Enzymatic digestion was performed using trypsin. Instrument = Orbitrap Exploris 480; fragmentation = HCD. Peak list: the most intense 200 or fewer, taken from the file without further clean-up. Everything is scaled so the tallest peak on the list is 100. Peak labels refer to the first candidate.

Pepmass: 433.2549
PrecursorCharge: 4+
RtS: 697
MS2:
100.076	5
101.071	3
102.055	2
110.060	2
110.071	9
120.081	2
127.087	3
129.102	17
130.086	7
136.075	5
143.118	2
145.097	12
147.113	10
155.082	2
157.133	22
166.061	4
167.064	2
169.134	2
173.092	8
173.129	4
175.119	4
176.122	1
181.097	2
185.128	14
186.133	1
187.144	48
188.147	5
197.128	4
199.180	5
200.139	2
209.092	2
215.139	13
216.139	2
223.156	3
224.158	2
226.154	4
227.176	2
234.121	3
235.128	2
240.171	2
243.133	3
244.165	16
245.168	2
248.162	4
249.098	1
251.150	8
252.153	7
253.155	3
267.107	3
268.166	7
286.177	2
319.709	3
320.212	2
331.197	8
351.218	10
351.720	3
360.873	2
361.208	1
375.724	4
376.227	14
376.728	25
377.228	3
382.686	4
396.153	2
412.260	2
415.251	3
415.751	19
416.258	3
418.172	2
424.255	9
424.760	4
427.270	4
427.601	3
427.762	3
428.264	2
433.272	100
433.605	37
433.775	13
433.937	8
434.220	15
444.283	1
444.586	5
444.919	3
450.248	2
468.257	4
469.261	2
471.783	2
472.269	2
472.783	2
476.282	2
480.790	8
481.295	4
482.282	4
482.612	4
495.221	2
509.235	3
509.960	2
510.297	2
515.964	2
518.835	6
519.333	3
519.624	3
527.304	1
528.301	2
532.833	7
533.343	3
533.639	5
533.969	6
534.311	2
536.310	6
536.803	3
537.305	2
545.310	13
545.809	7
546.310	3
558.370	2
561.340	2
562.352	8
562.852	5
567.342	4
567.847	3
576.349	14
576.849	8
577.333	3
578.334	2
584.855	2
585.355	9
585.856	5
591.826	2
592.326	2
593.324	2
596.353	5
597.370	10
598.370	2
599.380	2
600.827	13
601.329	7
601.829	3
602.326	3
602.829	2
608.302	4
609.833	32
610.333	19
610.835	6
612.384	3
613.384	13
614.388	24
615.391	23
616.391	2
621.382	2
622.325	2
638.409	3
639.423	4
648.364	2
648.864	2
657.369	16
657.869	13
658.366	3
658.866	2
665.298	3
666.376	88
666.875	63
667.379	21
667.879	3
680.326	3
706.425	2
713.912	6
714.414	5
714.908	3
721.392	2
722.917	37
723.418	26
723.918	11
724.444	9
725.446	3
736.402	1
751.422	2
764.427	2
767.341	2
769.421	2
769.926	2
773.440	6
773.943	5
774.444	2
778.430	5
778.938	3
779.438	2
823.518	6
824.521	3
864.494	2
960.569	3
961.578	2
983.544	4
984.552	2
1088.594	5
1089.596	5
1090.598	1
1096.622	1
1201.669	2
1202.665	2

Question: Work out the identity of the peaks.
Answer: y1 +K at 147.113; y2 +P at 244.165; y3 +S at 331.197; y4 +H at 468.257; y5 +K at 596.353; y6 +K at 724.444; y7 +V at 823.518; y7²⁺ at 412.260; y8 +H at 960.569; y8²⁺ at 480.790; y9²⁺ +E at 545.310; y10²⁺ +E at 609.833; y11²⁺ +L at 666.376; y11³⁺ at 444.586; y12²⁺ +L at 722.917; y12³⁺ at 482.282; y13²⁺ +T at 773.440; y13³⁺ at 515.964; b2 +IA at 185.128; b3 +T at 286.177; y1-H2O at 129.102; y1-NH3 at 130.086; y2-H2O at 226.154; y4-H2O at 450.248; y8-H2O²⁺ at 471.783; y9-H2O²⁺ at 536.310; y9-NH3²⁺ at 536.803; y10-H2O²⁺ at 600.827; y11-H2O²⁺ at 657.369; y12-H2O²⁺ at 713.912; b3-H2O at 268.166; a2 at 157.133; p³⁺ at 577.333; int. AT-CO at 145.097; int. AT-H2O at 155.082; int. AT at 173.092; int. TL-CO at 187.144; int. TL-H2O at 197.128; int. LL-CO at 199.180; int. TL at 215.139; int. LL at 227.176; int. LE at 243.133; int. EH-H2O at 249.098; int. EH at 267.107; int. EEH at 396.153; int. EEHV at 495.221; int. LEEH at 509.235; E immonium at 102.055; H immonium at 110.071; b2+i at 186.133; int. TL-CO+i at 188.147; y2+i at 245.168; y11³⁺+i at 444.919; y4+i at 469.261; y8²⁺+i at 481.295; y9-NH3²⁺+i at 537.305; y9²⁺+i at 545.809; y9²⁺+2i at 546.310; y10-H2O²⁺+i at 601.329; y10-H2O²⁺+2i at 601.829; y10-H2O²⁺+3i at 602.326; y10²⁺+i at 610.333; y10²⁺+2i at 610.835; y11-H2O²⁺+i at 657.869; y11-H2O²⁺+2i at 658.366; y11-H2O²⁺+3i at 658.866; y11²⁺+i at 666.875; y11²⁺+2i at 667.379; y11²⁺+3i at 667.879; y12-H2O²⁺+i at 714.414; y12²⁺+i at 723.418; y12²⁺+2i at 723.918; y6+i at 725.446; y13²⁺+i at 773.943; y13²⁺+2i at 774.444; y7+i at 824.521; y8+i at 961.578

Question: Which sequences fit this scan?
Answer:
* IATLLEEHVKKHSPK (99%)

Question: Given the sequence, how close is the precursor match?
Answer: The calculated value is m/z 433.2544, and the resulting error is +1.1 ppm.

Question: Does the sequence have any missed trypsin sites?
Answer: 2 skipped, after K10 and K11.